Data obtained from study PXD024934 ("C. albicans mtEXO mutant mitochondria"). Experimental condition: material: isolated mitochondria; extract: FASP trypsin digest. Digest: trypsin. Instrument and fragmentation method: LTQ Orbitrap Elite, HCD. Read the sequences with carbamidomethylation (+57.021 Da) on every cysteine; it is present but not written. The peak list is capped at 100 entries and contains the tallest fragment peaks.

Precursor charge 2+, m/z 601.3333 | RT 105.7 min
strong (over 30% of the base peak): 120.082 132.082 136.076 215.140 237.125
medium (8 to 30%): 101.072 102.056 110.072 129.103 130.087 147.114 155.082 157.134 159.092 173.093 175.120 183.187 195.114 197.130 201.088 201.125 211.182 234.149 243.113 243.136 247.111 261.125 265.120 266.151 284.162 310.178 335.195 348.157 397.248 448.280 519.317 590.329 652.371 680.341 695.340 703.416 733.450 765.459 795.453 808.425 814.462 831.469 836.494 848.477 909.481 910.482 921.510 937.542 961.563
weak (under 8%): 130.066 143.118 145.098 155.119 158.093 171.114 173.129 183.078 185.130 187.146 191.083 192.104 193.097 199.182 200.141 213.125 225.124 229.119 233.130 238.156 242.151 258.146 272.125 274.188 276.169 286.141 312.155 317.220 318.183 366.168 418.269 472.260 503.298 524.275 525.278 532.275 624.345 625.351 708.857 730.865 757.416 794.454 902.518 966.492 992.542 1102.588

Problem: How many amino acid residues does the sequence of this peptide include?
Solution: Number of residues: 11.

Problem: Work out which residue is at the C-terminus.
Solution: K, that is, lysine.

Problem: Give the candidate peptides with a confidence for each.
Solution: TYTALGFLTSK (prob. 90%)

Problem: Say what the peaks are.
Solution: a2 = 237.13 | Imm-F = 120.08 | Imm-Y = 136.08 | y1 = 147.11 | y1-H2O = 129.10 | y9 = 937.54 | y6 = 652.37 | b2 = 265.12 | y1-NH3 = 130.09 | y3 = 335.20 | y7 = 765.46 | y2 = 234.15 | y8 = 836.49 | b2-H2O = 247.11 | y4 = 448.28 | b3-H2O = 348.16 | int. ALG = 242.15 | b5-H2O = 532.28 | int. LGF = 318.18 | b3 = 366.17